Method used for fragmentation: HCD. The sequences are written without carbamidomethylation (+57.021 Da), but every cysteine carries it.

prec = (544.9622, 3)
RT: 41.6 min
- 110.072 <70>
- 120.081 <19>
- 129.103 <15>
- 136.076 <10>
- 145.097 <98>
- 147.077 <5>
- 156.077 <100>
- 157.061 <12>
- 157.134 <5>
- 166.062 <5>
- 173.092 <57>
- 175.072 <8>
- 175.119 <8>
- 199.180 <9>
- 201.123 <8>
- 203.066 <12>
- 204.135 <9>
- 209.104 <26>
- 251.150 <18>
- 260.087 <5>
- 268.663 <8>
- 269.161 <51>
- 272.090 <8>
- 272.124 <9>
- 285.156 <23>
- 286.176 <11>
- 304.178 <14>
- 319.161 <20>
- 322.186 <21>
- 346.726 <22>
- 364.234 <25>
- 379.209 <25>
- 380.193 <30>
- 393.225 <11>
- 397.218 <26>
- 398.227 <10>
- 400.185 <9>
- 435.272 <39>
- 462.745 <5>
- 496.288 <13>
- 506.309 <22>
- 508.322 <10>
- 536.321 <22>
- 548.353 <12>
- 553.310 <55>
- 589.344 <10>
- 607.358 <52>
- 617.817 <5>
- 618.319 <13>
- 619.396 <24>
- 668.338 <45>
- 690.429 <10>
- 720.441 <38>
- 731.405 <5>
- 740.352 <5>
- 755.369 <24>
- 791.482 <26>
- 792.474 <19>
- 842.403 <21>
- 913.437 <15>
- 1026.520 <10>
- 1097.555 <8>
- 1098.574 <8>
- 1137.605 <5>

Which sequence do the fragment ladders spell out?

Precursor (3+) at m/z 544.9622: neutral mass 1631.865 Da.

With water plus a proton (19.018) as the starting point, the y ladder from the C-terminus reads:
y1 156.077: +137.059 = H
y2 269.161: +113.084 = L/I
y3 397.218: +128.057 = Q
y4 496.288: +99.070 = V
y5 553.310: +57.022 = G
y6 668.338: +115.028 = D
y7 755.369: +87.031 = S
y8 842.403: +87.034 = S
y9 913.437: +71.034 = A
y10 1026.520: +113.083 = L/I
y11 1097.555: +71.035 = A
Taking the last y ion from MH+ leaves 535.32 = residues not identified by this step

We read the b series from the N-terminus, starting from a proton (1.007):
b2 173.092: +172.085 = tentatively A + T, order unknown
b3 286.176: +113.084 = L/I
b5 536.321: +250.145 = tentatively H + L/I, order unknown
b6 607.358: +71.037 = A
b7 720.441: +113.083 = L/I
b8 791.482: +71.041 = A

Sequence with mass gaps: {172.085}L{250.145}ALASSDGVQLH. Mass does not tell L from I, so L stands for either.

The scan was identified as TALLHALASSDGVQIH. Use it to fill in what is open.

172.085: TA, 172.085 by calculation
250.145: LH, 250.143 by calculation
Peptide mass: 1631.863 Da (calculated).

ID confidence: almost certain, 99%
Assigned peaks:
y1+: 156.077
y2+: 269.161
y3+: 397.218
y4+: 496.288
y5+: 553.310
y6+: 668.338
y7+: 755.369
y8+: 842.403
y9+: 913.437
y10+: 1026.520
y11+: 1097.555
y12++: 617.817
b2+: 173.092
b3+: 286.176
b5+: 536.321
b5++: 268.663
b6+: 607.358
b6++: 304.178
b7+: 720.441
b8+: 791.482
y2-H2O+: 251.150
y3-H2O+: 379.209
y3-NH3+: 380.193
b6-H2O+: 589.344
a2+: 145.097
a5+: 508.322
SS-CO internal: 147.077
SS-H2O internal: 157.061
SS internal: 175.072
SD internal: 203.066
HA internal: 209.104
SDG internal: 260.087
DGV internal: 272.124
GVQ internal: 285.156
LHA internal: 322.186
LLH internal: 364.234
HALA internal: 393.225
DGVQ internal: 400.185
ALLH internal: 435.272
H immonium: 110.072